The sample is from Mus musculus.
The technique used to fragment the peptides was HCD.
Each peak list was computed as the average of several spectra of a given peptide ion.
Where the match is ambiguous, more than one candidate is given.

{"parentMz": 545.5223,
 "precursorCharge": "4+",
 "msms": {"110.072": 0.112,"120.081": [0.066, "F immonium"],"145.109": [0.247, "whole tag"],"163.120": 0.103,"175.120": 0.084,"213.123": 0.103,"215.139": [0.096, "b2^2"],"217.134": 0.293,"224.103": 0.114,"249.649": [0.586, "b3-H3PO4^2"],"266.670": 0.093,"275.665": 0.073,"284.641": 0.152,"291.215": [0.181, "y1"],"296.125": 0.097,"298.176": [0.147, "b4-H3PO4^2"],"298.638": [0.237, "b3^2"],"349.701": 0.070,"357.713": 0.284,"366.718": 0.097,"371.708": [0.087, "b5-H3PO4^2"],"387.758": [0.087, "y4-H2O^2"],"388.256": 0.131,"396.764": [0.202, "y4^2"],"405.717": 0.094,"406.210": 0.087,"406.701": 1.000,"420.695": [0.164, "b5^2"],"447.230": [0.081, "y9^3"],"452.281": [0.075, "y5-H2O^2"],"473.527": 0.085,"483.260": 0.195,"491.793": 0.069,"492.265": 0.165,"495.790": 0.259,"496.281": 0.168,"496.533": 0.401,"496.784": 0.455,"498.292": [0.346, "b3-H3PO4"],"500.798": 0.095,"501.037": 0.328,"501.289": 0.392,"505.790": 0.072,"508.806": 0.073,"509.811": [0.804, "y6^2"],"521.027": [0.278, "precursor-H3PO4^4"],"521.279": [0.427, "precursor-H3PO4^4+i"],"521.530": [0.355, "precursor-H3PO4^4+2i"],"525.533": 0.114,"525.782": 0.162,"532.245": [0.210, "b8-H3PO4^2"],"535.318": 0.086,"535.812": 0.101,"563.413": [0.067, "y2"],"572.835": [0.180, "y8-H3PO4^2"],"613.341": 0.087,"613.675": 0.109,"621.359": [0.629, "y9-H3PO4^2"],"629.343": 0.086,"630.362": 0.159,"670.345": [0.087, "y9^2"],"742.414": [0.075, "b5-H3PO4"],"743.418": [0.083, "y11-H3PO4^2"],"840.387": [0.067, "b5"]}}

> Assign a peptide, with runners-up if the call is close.
(+144.10)-QRS(+79.97)PFPGS(+79.97)PEQTK(+144.10)K(+144.10)
ID confidence: 0.95

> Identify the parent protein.
tRNA (guanine-N(7)-)-methyltransferase non-catalytic subunit WDR4 (Wdr4, Q9EP82), residues 390 to 403.

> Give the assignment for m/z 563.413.
The annotation at m/z 563.413 is y2, which stands for the last 2 residues (KK), charge 1+.

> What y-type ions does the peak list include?
y1, y2, y4, y6 and y9.

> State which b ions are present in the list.
b2, b3 and b5.